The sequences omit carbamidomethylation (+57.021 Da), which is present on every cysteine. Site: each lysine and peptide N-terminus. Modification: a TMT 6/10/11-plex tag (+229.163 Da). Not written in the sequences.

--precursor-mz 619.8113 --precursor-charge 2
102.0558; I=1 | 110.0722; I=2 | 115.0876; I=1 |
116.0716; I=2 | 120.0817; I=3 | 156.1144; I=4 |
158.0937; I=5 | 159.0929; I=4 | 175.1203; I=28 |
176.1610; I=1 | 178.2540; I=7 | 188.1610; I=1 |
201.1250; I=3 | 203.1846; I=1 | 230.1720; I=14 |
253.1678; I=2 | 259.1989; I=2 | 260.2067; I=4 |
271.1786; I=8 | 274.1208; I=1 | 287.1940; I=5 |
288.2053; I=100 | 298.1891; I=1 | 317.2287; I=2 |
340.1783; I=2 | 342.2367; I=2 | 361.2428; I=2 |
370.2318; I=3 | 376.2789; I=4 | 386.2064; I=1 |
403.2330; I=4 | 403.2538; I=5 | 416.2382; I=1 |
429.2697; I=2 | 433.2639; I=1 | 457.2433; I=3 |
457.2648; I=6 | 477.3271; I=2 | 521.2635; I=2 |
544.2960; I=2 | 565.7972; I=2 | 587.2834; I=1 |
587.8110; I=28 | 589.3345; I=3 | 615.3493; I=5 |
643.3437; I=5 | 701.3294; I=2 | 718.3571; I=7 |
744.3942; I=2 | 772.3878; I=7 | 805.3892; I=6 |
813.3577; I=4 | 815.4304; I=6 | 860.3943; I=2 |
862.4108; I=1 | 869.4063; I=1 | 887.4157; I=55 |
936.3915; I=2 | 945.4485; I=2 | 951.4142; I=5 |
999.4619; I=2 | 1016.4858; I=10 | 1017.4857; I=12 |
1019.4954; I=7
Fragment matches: 102.06 [Imm-E]; 158.09 [y1-NH3]; 159.09 [Imm-W]; 175.12 [y1]; 230.17 [cleaved tag]; 259.20 [a1]; 271.18 [y2-NH3]; 274.12 [internal SW]; 287.19 [b1]; 288.21 [y2]; 370.23 [b2-CH4SO]; 386.21 [y3-NH3]; 403.23 [y3]; 457.26 [b3-CH4SO]; 521.26 [b3]; 587.81 [parent-CH4SO 2+]; 643.34 [b4-CH4SO]; 701.33 [y5-NH3]; 718.36 [y5]; 772.39 [b5-CH4SO]; 805.39 [y6]; 887.42 [b6-CH4SO]; 951.41 [b6]
Candidate: GM(+15.99)SWEDIR
ID confidence: 0.99
Formula: C50[13C]4H84N13[15N]O17S | Calculated mass: 1237.5964 Da | Error: +9.4 ppm | Matched intensity: 71% | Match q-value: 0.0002 | From protein: Peptidase U32 (Dhaf_0229, B8G0M8) | Position in protein: 609-616 | Species: Desulfitobacterium hafniense | Observed mass: 1237.608 Da

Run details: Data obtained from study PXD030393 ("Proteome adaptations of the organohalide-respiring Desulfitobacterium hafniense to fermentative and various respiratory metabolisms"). The sample was prepared from Desulfitobacterium hafniense DCB-2. The sample: strain: DCB-2; material: cells; extract: OFF-Gel peptide fraction; fraction: 01. Proteolysis was carried out with trypsin. How were the spectra acquired? On Orbitrap Fusion Lumos, using HCD.